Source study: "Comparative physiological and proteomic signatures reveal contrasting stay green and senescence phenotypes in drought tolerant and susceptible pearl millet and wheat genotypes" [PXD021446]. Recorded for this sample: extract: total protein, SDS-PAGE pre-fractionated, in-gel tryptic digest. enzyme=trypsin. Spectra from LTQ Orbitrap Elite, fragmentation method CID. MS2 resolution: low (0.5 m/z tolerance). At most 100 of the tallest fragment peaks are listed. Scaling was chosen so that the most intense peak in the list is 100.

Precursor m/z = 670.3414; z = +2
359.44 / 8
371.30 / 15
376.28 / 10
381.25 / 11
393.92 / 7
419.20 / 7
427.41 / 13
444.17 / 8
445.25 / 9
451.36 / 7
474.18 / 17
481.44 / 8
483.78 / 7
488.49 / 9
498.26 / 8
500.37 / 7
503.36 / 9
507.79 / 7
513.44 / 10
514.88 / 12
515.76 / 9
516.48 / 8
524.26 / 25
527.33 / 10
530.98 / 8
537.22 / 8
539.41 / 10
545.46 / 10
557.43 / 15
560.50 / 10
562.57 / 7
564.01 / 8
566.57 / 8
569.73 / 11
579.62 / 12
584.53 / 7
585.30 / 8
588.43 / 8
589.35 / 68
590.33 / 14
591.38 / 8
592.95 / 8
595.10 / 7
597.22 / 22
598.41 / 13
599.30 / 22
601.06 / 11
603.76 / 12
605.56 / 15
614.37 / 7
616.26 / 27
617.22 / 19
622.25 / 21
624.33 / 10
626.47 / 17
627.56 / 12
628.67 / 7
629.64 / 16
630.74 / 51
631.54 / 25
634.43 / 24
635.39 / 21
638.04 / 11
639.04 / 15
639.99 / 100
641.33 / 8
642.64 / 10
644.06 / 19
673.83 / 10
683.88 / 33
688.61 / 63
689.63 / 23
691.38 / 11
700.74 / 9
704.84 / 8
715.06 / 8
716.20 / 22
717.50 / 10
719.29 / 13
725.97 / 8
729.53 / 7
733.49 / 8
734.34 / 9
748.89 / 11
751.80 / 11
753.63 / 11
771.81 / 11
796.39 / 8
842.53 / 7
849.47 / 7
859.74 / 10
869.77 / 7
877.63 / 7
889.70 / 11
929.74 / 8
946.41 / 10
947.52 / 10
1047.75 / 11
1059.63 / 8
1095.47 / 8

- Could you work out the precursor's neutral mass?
  The expression (m/z − 1.00728) × 2 evaluates to 1338.668 Da.

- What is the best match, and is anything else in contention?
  {"EYTSK[+43.0058]VDDLVK": "probable, 90%"}

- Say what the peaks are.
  [(359.44, "y3"), (376.28, "b3-H2O or b6(2+)"), (474.18, "y4"), (589.35, "y5"), (590.33, "y5+i"), (688.61, "y6"), (689.63, "y6+i"), (733.49, "b6-H2O"), (734.34, "b6-NH3"), (842.53, "y7-NH3"), (849.47, "b7-NH3"), (946.41, "y8"), (1047.75, "y9")]